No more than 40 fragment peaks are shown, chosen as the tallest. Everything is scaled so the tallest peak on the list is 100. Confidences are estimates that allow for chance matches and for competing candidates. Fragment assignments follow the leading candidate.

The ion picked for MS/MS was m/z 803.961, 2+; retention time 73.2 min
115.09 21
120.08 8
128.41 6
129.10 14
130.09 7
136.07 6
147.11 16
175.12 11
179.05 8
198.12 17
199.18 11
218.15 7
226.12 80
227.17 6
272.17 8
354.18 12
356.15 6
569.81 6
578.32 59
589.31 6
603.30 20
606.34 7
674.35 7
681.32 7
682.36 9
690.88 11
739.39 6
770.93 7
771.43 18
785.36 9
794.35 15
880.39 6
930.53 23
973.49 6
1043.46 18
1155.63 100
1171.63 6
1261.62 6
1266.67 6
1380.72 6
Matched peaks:
147.11: y1 +K
218.15: y2 +A
606.34: y6
930.53: y10
1155.63: y12 +PQ
578.32: y12(2+)
690.88: y14(2+) +PQ
227.17: b2 +IL
129.10: y1-H2O
130.09: y1-NH3
569.81: y12-NH3(2+)
1266.67: y13-NH3
682.36: y14-NH3(2+)
199.18: a2
198.12: internal PQ-CO
226.12: internal PQ
354.18: internal QPQ
Likeliest peptide: ILPQPQGAPVSTTVAK (90%)
Modifications: none
Formula: C72H123N19O22
Share of listed intensity explained: 64%
Cleavages seen: 6 of 15
Source protein: RIMS-binding protein 2 (Rimbp2, Q80U40)
Position in protein: 671-686
Organism: Mus musculus
Precursor neutral mass: 1605.907 Da

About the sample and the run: The sample is from Mus musculus. Experimental condition: genotype: wild type. enzyme=trypsin. Instrument and fragmentation method: Q Exactive Plus, HCD.